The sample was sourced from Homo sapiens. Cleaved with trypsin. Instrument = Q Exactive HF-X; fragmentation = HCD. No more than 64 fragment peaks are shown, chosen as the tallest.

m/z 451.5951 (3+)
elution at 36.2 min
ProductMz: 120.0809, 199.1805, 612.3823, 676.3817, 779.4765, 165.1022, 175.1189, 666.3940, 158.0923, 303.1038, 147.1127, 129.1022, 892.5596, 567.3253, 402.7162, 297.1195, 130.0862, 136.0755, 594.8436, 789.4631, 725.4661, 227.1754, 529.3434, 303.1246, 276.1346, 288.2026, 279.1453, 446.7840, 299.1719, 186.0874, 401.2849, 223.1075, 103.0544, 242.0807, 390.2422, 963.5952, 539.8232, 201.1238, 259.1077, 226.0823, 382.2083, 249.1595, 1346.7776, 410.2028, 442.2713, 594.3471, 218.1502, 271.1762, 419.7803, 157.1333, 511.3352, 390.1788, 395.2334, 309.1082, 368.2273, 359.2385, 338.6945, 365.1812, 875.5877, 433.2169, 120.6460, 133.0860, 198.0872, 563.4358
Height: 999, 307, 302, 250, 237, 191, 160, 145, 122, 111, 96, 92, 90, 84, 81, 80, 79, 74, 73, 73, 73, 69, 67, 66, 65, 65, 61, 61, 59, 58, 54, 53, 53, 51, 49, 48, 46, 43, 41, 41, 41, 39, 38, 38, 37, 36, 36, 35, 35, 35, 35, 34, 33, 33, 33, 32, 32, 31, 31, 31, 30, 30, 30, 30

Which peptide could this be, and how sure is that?
FQNALLVRYTK
Assignment confidence: 99%
Runners-up: none

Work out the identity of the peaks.
120.08	immonium F
779.48	y6
666.39	y5
147.11	y1
129.10	y1-18
892.56	y7
567.33	y4
130.09	y1-17
136.08	immonium Y
594.84	y10-17^2+
276.13	b2
446.78	y7^2+
299.17	int NAL
390.24	y6^2+
963.60	y8
259.11	b2-17
594.35	y10-18^2+
390.18	b3

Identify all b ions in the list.
b2 and b3.

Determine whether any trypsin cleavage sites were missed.
missed=1; after R8.

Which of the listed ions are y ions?
y1, y4, y5, y6, y7 and y8.